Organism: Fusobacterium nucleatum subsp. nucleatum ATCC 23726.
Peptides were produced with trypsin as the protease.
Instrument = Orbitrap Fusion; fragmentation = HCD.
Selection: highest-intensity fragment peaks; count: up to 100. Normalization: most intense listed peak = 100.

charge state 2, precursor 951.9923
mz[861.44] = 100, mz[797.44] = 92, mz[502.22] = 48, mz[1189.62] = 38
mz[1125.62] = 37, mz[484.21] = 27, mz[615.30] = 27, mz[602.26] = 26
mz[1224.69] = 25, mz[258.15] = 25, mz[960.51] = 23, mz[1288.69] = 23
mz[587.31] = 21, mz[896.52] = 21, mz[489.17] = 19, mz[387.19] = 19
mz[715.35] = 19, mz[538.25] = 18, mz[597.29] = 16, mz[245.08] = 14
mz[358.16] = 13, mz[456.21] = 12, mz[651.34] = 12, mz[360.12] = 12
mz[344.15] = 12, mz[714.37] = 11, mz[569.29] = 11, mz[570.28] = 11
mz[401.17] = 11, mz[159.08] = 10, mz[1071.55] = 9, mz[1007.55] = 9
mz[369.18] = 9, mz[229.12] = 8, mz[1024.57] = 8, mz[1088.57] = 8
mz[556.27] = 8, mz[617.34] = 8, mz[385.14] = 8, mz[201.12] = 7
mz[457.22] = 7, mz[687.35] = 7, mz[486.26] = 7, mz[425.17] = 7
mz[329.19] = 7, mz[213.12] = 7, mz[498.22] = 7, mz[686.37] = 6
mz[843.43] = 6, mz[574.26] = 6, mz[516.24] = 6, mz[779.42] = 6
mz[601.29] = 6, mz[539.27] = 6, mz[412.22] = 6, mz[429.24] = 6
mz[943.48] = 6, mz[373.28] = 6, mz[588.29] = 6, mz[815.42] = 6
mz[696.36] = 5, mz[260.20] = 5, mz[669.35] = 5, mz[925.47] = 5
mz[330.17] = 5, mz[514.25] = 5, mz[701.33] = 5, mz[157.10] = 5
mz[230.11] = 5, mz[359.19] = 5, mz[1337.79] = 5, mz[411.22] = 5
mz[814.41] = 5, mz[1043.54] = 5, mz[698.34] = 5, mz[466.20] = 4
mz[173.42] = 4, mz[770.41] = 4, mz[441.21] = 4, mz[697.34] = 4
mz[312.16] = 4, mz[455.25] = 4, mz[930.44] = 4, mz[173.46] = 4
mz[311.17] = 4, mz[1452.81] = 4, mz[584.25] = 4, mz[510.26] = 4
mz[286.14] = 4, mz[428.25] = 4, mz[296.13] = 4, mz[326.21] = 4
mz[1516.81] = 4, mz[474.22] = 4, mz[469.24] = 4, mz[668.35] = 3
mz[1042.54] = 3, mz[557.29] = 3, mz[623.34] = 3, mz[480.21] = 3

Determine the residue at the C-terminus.
K, that is, lysine.

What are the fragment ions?
260.20 → y2 +IK
373.28 → y3 +L
617.34 → y5 +DE
861.44 → y7 +PM(+15.99)
960.51 → y8 +V
1088.57 → y9 +Q
1189.62 → y10 +T
1288.69 → y11 +V
1516.81 → y13 +DI
159.08 → b2 +TG
258.15 → b3 +V
387.19 → b4 +E
502.22 → b5 +D
615.30 → b6 +I
714.37 → b7 +V
815.42 → b8 +T
943.48 → b9 +Q
1042.54 → b10 +V
797.44 → y7-CH4SO
843.43 → y7-H2O
896.52 → y8-CH4SO
1071.55 → y9-NH3
1125.62 → y10-CH4SO
1224.69 → y11-CH4SO
814.41 → y14-H2O++
369.18 → b4-H2O
484.21 → b5-H2O
597.29 → b6-H2O
696.36 → b7-H2O
925.47 → b9-H2O
474.22 → a5
587.31 → a6
286.14 → internal-GVE
344.15 → internal-VED
358.16 → internal-EDI
360.12 → internal-PM(+15.99)D
401.17 → internal-GVED
428.25 → internal-VTQV
429.24 → internal-DIVT
489.17 → internal-PM(+15.99)DE
602.26 → internal-PM(+15.99)DEL

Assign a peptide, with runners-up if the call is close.
* TGVEDIVTQVPM(+15.99)DELIK [almost certain, 99%]

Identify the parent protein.
4-phosphoerythronate dehydrogenase (pdxB, D5RE86), residues 183 to 199.

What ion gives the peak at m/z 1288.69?
m/z 1288.69 is identified as y11, representing the last 11 residues (VTQVPMDELIK), charge 1+.

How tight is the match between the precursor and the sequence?
Calculation gives m/z 951.9901, hence an error of +2.3 ppm.

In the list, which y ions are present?
y2, y3, y5, y7, y8, y9, y10, y11 and y13.